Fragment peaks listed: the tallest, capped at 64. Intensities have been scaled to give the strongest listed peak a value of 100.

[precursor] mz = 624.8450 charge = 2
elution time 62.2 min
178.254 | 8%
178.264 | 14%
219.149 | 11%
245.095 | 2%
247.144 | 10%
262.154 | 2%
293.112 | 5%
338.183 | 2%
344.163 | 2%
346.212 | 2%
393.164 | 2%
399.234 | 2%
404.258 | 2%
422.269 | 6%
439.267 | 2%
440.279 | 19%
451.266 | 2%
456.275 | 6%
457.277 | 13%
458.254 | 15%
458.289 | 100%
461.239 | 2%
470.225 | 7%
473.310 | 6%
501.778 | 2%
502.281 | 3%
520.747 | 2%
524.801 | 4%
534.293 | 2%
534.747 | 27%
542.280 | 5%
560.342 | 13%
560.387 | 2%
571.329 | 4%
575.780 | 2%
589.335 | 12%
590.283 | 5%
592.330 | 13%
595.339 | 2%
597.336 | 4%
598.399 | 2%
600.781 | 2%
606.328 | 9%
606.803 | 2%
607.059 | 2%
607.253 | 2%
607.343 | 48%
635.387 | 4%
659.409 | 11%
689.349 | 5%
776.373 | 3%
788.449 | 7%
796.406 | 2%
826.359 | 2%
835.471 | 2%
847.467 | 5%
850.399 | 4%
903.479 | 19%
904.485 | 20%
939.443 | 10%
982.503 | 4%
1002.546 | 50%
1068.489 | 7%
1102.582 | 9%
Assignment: FVVDEVSNIVK [0.99]
Modifications: none
Error: -0.6 ppm
Explained intensity: 32%
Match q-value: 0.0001
Observed mass: 1247.675 Da
Fragment assignments: y4 at 473.31; y5 at 560.34; y6 at 659.41; y7 at 788.45; y8 at 903.48; y9 at 1002.55; y9^2 at 501.78; b2 at 247.14; b3 at 346.21; b4 at 461.24; b5 at 590.28; b6 at 689.35; b7 at 776.37; b10 at 1102.58; y4-17 at 456.28; a2 at 219.15; y8 M+1 at 904.49

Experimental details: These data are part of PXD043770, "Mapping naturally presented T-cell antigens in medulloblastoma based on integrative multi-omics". In terms of species, the sample is from Homo sapiens. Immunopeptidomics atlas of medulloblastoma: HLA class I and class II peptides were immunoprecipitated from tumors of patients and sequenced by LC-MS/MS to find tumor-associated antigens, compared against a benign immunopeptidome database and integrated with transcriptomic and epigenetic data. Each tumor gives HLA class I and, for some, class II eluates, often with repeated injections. Recorded for this sample: material: brain tumor tissue; clinical group: medulloblastoma; extract: HLA class I immunoprecipitation (W6/32). Enzyme field: none; sample not digested. Acquired on Orbitrap Fusion Lumos with CID.